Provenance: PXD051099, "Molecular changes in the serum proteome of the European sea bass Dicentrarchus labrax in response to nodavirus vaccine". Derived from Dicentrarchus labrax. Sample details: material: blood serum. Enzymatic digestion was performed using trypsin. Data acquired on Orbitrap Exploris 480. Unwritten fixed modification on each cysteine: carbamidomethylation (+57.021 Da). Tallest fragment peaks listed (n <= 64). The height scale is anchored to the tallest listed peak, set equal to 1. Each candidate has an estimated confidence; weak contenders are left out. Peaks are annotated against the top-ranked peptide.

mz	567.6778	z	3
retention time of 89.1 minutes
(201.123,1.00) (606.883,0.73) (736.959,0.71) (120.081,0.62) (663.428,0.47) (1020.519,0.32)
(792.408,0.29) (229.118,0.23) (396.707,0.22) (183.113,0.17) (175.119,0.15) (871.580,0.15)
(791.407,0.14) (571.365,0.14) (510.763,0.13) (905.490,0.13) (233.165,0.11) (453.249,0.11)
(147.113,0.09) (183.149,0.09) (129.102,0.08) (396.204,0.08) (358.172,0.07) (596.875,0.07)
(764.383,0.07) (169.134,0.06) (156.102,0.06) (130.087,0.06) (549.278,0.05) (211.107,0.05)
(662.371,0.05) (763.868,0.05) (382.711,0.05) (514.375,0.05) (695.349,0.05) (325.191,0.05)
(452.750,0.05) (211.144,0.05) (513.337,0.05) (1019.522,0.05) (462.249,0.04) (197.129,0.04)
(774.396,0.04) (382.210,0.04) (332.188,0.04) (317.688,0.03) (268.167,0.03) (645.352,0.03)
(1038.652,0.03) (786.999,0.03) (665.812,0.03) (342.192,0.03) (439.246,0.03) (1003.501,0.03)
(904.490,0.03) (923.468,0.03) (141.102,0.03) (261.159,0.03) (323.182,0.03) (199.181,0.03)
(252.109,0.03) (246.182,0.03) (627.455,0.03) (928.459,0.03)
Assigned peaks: y1 = 175.119, y4 = 514.375, y5 = 627.455, y7 = 871.580, y9^2+ = 571.365, y10^2+ = 606.883, y11^2+ = 663.428, y12^2+ = 736.959, b2 = 229.118, b2-H2O = 211.107, a2 = 201.123, internal FL-CO = 233.165, internal FL = 261.159, F immonium = 120.081
Call: EVFLANRPFLLLIR
Conf.: 0.99
Also possible: none
Backbone bonds with an ion: 8 of 13; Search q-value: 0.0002; From protein: Antithrombin-III (serpinc1, A0A8P4GC31); Species: Dicentrarchus labrax; Precursor neutral mass: 1700.012 Da; Residues whose order the peaks leave open: E1-V2, N6-R7, P8-F9